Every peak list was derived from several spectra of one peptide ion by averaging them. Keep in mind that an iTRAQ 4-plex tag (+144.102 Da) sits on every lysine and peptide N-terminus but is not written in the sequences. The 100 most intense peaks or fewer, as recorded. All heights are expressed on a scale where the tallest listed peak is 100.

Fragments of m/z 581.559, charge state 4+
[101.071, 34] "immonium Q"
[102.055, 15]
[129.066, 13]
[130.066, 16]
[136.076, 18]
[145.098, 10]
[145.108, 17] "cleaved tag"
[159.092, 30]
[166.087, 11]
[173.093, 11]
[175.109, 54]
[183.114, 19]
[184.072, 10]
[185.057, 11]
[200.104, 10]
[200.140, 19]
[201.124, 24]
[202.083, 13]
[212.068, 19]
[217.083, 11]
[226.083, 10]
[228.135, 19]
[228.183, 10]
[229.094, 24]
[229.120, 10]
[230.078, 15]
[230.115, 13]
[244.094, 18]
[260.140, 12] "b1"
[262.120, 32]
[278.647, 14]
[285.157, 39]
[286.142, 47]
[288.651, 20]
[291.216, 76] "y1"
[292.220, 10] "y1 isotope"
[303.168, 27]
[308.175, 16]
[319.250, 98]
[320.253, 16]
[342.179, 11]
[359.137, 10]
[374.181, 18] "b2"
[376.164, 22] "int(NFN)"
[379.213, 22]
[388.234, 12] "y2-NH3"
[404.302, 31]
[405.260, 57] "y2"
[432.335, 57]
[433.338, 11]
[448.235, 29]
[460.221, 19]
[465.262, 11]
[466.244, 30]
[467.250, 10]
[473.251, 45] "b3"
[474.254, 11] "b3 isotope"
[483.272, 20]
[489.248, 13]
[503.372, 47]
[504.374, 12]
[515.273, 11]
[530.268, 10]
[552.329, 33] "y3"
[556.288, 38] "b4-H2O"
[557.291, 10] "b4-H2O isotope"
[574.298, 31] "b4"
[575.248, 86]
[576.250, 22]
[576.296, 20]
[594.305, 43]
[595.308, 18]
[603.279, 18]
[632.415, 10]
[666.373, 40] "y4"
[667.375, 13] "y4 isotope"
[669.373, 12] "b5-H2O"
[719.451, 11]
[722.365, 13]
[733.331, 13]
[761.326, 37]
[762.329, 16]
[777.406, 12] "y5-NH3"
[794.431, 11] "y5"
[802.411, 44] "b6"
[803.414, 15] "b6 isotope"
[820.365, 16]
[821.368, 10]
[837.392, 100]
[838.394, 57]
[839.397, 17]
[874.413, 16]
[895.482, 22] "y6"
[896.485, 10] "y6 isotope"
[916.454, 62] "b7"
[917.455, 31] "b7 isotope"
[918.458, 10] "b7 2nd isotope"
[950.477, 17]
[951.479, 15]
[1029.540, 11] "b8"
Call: DNVTLDNIVTAQTQNFNK
Reliability: confident
Mods: only the fixed ones | Elemental formula: C94[13C]6H163N27[15N]2O34 | Bonds covered: 13 of 17 | Stretches of unproven order: L5-D6, V9-Q12

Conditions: Organism(s): Plasmodium falciparum. Fragmentation by HCD.